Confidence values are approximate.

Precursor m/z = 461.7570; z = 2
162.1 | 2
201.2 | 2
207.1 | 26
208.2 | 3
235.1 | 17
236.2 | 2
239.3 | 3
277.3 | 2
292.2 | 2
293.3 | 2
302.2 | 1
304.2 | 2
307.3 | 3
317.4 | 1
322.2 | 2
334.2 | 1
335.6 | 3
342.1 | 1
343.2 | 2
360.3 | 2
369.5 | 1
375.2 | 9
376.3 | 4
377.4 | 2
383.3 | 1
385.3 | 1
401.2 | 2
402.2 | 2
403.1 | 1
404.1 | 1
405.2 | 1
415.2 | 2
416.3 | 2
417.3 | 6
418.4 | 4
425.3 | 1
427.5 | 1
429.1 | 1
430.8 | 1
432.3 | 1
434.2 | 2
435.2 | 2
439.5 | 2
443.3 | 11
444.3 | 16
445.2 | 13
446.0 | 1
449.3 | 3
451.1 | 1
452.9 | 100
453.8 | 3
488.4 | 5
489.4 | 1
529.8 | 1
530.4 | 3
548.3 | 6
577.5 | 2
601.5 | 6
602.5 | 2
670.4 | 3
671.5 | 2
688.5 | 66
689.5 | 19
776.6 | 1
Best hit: SFSLLPMK
Reliability: almost certain
Chemical formula: C43H71N9O11S; Error: +0.1 ppm; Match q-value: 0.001
What each peak is: parent-18^2+ = 452.9, y6 = 688.5, a2 = 207.1, y6 iso1 = 689.5, b2 = 235.1, y3 = 375.2, b5 = 548.3, y5 = 601.5, b4-18 = 417.3, y4 = 488.4, b5-18 = 530.4, y6-18 = 670.4, b3 = 322.2, y5 iso1 = 602.5, y4 iso1 = 489.4

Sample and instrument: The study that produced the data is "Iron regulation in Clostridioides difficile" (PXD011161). Source species: Clostridioides difficile 050-P50-2011. The sample: material: cells (cytoplasmic proteome); genotype: wild type; treatment: low iron; dose: 0.2 µM iron; time: exponential growth phase; medium: Clostridium difficile minimal medium (CDMM). Enzyme: trypsin. Spectra were acquired by CID fragmentation; the instrument was LTQ Orbitrap Elite. Fragment m/z values are accurate only to about 0.5.